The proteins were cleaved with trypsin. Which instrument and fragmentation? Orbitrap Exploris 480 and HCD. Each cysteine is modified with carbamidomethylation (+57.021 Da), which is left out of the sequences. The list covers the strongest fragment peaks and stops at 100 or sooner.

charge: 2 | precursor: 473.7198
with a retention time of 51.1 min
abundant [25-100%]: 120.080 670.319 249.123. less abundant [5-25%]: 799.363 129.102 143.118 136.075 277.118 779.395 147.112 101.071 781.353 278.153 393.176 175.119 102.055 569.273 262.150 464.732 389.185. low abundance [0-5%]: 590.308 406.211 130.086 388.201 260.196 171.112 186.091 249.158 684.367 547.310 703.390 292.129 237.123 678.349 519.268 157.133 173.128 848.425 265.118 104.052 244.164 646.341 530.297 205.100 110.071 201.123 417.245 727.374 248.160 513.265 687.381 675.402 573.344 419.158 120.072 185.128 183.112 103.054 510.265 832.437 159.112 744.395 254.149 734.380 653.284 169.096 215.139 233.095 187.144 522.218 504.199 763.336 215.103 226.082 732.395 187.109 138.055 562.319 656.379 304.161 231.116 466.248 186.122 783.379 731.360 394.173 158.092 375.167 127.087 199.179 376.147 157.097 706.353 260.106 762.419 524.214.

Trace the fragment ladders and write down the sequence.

The precursor sits at m/z 473.7198 with charge 2+, so the neutral mass is 945.425 Da.

y ions: C-terminus first, starting mass water plus a proton (19.018):
y1 147.112: +128.094 = K
y2 278.153: +131.041 = M
y3 406.211: +128.058 = Q
y4 569.273: +163.062 = Y
y5 670.319: +101.046 = T
y6 799.363: +129.044 = E
Delta (MH+ - last y): 147.07 = F

Peptide match FETYQMK; calc. mass 945.427 Da.

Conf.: 0.99
Assignments: 120.080 immonium F, 670.319 y5, 249.123 a2, 799.363 y6, 129.102 y1-H2O, 136.075 immonium Y, 277.118 b2, 147.112 y1, 101.071 immonium Q, 781.353 y6-H2O, 278.153 y2, 393.176 int TYQ, 102.055 immonium E, 569.273 y4, 389.185 y3-NH3, 406.211 y3, 130.086 y1-NH3, 388.201 y3-H2O, 292.129 int YQ, 237.123 int TY-CO, 265.118 int TY, 104.052 immonium M, 522.218 int ETYQ, 375.167 int TYQ-H2O, 260.106 int QM, 524.214 int TYQM